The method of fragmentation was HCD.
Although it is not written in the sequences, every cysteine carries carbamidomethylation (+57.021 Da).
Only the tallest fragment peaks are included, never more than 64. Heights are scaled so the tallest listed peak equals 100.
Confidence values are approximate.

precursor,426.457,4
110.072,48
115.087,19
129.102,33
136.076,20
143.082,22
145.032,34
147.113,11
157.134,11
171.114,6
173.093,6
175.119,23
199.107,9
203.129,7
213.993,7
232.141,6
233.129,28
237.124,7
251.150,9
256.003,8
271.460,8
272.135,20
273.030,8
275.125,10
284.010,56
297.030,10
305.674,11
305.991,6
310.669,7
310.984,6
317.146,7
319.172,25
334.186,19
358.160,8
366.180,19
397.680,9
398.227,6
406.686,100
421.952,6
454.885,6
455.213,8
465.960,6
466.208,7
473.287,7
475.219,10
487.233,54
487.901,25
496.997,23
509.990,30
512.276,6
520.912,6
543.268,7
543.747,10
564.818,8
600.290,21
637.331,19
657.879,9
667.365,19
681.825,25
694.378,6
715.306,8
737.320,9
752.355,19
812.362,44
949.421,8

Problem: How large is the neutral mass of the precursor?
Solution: It comes to 1701.799 Da, via (m/z − 1.00728) × 4.

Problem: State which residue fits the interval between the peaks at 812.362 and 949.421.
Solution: For a gap of 137.059, the match is histidine (H), with residue mass 137.059.

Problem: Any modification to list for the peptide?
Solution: No modification to report.

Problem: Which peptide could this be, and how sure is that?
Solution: AATPYLHHPGDSHSGR - very strong, 99%

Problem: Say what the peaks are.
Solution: 110.072 [immonium H] | 115.087 [a(2)] | 136.076 [immonium Y] | 143.082 [b(2)] | 171.114 [internal TP-CO] | 173.093 [internal AT] | 175.119 [y(1)] | 199.107 [internal TP] | 232.141 [y(2)] | 251.150 [internal LH] | 271.460 [y(8)(3+)] | 272.135 [y(5)(2+)] | 275.125 [internal HH] | 317.146 [y(9)(3+)] | 319.172 [y(3)] | 358.160 [y(7)(2+)] | 397.680 [y(8)-H2O(2+)] | 406.686 [y(8)(2+)] | 421.952 [parent-H2O(4+)] | 454.885 [y(12)(3+)] | 466.208 [y(9)-H2O(2+)] | 475.219 [y(9)(2+)] | 487.233 [y(13)(3+)] | 520.912 [y(14)(3+)] | 543.268 [y(5)] | 543.747 [y(10)(2+)] | 600.290 [y(11)(2+)] | 681.825 [y(12)(2+)] | 715.306 [y(7)] | 812.362 [y(8)] | 949.421 [y(9)]

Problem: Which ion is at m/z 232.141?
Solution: Peak at m/z 232.141, assigned y(2): the last 2 residues (GR), charge 1+.

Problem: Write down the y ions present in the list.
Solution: y1, y2, y3, y5, y7, y8, y9, y10, y11, y12, y13 and y14.